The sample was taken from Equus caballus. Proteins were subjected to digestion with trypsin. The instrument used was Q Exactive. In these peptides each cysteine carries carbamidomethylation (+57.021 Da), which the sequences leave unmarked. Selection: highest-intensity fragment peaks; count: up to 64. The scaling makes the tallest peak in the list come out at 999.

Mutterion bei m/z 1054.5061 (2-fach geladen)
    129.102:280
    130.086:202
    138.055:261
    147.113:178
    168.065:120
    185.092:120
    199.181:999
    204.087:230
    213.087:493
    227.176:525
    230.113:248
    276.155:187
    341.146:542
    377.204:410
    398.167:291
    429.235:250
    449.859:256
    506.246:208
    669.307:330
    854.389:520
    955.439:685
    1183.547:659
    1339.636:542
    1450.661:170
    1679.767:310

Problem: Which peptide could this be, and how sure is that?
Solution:
  LLSDPDQGVEVTGQYETEK (confidence 0.99)

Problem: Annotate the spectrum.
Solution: 129.10 [y1-18], 130.09 [y1-17], 147.11 [y1], 185.09 [int(DP-28)], 199.18 [a2], 213.09 [int(DP)], 227.18 [b2], 276.16 [y2], 341.15 [int(PDQ)], 377.20 [y3], 398.17 [int(PDQG)], 429.24 [b4], 506.25 [y4], 669.31 [y5], 854.39 [y7], 955.44 [y8], 1183.55 [y10], 1339.64 [y12], 1450.66 [y13-17], 1679.77 [y15]

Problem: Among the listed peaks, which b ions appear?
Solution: b2 and b4.

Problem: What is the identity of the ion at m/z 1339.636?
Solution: The peak at m/z 1339.636 is assigned to y12, which represents the last 12 residues (GVEVTGQYETEK), charge 1+.

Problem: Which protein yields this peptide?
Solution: Inter-alpha-trypsin inhibitor heavy chain 4 (ITIH4, A0A3Q2H3F6), residues 813 to 831.

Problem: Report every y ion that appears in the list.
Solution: y1, y2, y3, y4, y5, y7, y8, y10, y12 and y15.